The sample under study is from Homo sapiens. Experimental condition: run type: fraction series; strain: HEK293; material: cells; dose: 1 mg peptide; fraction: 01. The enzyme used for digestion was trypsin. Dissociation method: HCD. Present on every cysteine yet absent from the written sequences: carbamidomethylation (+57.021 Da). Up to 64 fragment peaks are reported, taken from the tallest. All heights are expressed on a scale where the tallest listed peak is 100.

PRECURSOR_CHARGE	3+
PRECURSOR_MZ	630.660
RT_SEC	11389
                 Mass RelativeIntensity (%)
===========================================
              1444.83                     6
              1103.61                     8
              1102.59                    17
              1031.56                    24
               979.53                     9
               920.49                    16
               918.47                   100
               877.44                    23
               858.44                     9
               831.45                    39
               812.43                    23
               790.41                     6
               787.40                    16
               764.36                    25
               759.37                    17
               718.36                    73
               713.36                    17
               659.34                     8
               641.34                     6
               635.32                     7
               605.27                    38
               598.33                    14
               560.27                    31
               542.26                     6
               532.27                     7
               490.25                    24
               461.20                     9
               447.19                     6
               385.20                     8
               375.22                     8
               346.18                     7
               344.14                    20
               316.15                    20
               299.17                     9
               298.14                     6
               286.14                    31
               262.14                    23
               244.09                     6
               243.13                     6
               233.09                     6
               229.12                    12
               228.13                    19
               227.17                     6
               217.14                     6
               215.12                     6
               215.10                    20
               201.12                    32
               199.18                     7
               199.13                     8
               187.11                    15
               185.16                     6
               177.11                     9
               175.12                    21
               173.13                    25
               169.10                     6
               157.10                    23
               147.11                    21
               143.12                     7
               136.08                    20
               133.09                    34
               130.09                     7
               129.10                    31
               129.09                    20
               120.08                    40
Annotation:
m/z 918.47: y8+
m/z 718.36: y6+
m/z 831.45: y7+
m/z 605.27: y5+
m/z 201.12: IS internal
m/z 560.27: b5+
m/z 129.10: y1-H2O+
m/z 173.13: IS-CO internal
m/z 490.25: y4+
m/z 1031.56: y9+
m/z 262.14: y2+
m/z 147.11: y1+
m/z 316.15: b3+
m/z 344.14: LDD internal
m/z 215.10: b2+
m/z 228.13: VQ internal
m/z 1102.59: y10+
m/z 787.40: b7+
m/z 187.11: a2+
m/z 229.12: LD internal
m/z 858.44: b8+
m/z 299.17: VQA internal
m/z 461.20: DTMI internal
m/z 375.22: y3+
m/z 659.34: b6+
m/z 199.18: LL-CO internal
m/z 346.18: TMI internal
m/z 130.09: y1-NH3+
m/z 447.19: b4+
m/z 227.17: LL internal
m/z 233.09: TM internal
m/z 542.26: b5-H2O+
m/z 298.14: b3-H2O+
Peptide call: VDTMIVQAISLLDDLDK with an M+1 precursor (prob. 0.80); VDTMIVQ[Deamidated]AISLLDDLDK (prob. 0.10)
A deamidated peptide is hard to tell from a heavier isotope of the unmodified one.
Protein: Nucleolar protein 58 (NOP58, Q9Y2X3); Position in protein: 158-174; Protein's organism: Homo sapiens; Precursor neutral mass: 1888.958 Da (M+1 peak)